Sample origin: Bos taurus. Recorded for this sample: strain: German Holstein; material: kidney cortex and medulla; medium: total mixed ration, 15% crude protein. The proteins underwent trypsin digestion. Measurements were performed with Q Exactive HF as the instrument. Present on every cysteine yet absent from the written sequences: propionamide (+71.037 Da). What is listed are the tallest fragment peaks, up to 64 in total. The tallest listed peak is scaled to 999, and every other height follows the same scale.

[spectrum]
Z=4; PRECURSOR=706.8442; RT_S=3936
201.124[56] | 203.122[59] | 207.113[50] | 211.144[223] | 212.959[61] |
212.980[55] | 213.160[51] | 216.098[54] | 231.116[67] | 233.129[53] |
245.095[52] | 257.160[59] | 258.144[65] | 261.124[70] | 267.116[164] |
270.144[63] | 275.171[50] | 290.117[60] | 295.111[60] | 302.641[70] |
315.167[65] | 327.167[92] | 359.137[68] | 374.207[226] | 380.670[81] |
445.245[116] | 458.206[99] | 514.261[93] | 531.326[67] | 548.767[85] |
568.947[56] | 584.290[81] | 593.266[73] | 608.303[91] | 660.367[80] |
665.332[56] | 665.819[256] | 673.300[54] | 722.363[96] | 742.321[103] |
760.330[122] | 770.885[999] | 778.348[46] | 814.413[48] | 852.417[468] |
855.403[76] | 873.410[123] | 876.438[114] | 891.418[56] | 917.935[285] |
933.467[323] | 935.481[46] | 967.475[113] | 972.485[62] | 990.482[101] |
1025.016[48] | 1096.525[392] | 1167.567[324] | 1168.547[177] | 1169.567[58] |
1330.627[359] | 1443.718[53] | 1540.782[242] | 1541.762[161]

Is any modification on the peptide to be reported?
Modifications to report: none.

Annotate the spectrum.
y(2) +QK = 275.171 | y(4) +QK = 531.326 | y(5) +E = 660.367 | y(7) +SE = 876.438 | y(8) +G = 933.467 | y(9) +Y = 1096.525 | y(9) 2+ = 548.767 | y(10) +A = 1167.567 | y(10) 2+ = 584.290 | y(11) +Y = 1330.627 | y(11) 2+ = 665.819 | y(12) +I = 1443.718 | y(12) 2+ = 722.363 | y(13) +P = 1540.782 | y(13) 2+ = 770.885 | y(13) 3+ = 514.261 | y(14) 2+ +Y = 852.417 | y(15) 2+ +M = 917.935 | y(16) 2+ +V = 967.475 | b(3) +SAM = 290.117 | b(8) = 778.348 | b(9) +L = 891.418 | b(10) +V = 990.482 | y(2)-H2O = 257.160 | y(2)-NH3 = 258.144 | b(4)-H2O = 359.137 | b(5)-H2O = 458.206 | b(7)-H2O = 673.300 | b(8)-H2O = 760.330 | b(9)-H2O = 873.410 | b(10)-H2O = 972.485 | SL internal = 201.124 | VM-CO internal = 203.122 | PI internal = 211.144 | LV internal = 213.160 | QS internal = 216.098 | VM internal = 231.116 | YP-CO internal = 233.129 | YP internal = 261.124 | MY-CO internal = 267.116 | MY internal = 295.111 | SVQ internal = 315.167 | YPI internal = 374.207 | PIYA internal = 445.245 | PIYAYG internal = 665.332

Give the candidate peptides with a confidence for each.
SAMSVQSSLVMYPIYAYGSEEQKQK
Probability correct: 99%

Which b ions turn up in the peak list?
b3, b8, b9 and b10.